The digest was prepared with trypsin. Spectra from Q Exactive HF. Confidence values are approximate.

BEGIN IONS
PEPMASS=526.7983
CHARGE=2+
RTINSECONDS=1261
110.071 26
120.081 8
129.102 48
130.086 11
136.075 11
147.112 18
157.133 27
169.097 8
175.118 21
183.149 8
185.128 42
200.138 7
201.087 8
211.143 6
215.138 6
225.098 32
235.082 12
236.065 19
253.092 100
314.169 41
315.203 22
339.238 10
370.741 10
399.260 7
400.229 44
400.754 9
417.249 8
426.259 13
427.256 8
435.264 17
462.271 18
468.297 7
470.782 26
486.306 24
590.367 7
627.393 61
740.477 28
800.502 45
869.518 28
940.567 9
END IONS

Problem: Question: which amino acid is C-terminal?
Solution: Lysine (K).

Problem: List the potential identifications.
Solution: DHPIKFPAK
Estimated confidence: 0.99

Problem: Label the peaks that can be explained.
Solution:
110.071 immonium H
120.081 immonium F
129.102 y(1)-H2O
130.086 y(1)-NH3
147.112 y(1)
200.138 y(2)-H2O
225.098 a(2)
235.082 b(2)-H2O
253.092 b(2)
315.203 y(3)
339.238 internal-PIK
400.754 y(7)++
462.271 y(4)
486.306 internal-PIKF
590.367 y(5)
800.502 y(7)
Likely also present: LAEIVKPQR, charge 2, m/z 527.32; its peaks: y(1) 175.118, b(2) 185.128, b(3) 314.169, y(3) 400.229, b(4) 427.256, y(5) 627.393, y(6) 740.477, y(7) 869.518